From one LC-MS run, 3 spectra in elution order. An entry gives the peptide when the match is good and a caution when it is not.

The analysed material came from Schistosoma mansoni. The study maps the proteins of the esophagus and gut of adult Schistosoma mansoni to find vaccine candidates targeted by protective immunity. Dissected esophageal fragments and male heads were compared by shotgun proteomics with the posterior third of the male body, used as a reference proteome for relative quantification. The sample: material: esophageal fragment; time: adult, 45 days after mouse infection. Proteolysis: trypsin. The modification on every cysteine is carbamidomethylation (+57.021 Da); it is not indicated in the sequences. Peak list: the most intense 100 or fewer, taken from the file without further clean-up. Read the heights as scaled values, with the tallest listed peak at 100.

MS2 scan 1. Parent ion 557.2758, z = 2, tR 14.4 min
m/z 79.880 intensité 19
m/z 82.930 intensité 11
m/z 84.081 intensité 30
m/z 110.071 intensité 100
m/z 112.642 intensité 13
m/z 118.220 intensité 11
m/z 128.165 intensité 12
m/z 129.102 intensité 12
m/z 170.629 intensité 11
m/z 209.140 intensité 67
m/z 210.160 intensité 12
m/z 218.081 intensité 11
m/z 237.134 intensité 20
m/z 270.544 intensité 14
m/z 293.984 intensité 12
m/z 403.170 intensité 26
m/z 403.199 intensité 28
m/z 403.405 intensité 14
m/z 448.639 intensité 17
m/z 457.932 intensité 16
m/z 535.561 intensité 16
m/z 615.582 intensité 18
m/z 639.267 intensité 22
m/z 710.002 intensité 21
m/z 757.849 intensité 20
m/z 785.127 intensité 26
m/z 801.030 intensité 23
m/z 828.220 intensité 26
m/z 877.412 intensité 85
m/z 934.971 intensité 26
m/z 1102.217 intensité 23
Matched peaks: nothing assigned
Proposed peptide: unknown

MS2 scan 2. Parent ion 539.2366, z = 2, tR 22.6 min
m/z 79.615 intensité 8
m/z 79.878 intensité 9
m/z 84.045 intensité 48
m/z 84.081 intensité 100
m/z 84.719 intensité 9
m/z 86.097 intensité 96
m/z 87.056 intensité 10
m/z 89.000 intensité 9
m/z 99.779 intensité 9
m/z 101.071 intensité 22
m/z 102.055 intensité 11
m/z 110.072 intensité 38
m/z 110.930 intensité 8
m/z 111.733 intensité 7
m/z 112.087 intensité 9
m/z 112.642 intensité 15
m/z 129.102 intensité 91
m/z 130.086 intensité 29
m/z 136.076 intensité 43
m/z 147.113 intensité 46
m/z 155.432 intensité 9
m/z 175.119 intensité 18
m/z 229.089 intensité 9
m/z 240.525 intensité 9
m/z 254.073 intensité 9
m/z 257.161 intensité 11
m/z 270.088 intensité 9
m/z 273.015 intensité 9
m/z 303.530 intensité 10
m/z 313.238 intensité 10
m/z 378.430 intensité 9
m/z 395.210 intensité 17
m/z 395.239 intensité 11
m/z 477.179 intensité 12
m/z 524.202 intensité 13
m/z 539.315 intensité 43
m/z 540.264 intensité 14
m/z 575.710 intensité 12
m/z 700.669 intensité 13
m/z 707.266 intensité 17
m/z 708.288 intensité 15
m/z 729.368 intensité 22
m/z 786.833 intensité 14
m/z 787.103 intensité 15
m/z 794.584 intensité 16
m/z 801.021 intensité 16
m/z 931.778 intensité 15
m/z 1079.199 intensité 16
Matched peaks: nothing assigned
Proposed peptide: none found

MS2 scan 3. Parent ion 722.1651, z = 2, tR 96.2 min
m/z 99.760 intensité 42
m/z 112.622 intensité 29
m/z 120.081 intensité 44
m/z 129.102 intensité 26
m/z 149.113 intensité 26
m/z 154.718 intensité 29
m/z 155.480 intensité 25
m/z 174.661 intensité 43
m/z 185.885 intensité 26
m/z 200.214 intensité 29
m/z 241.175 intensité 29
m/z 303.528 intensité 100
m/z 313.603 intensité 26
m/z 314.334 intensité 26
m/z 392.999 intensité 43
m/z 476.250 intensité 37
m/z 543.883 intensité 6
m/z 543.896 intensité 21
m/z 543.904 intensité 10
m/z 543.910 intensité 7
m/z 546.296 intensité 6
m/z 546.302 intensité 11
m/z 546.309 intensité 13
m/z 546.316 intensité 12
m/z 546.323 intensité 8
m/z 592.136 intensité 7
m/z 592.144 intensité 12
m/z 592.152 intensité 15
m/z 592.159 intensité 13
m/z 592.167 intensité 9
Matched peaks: nothing assigned
Proposed peptide: no reliable match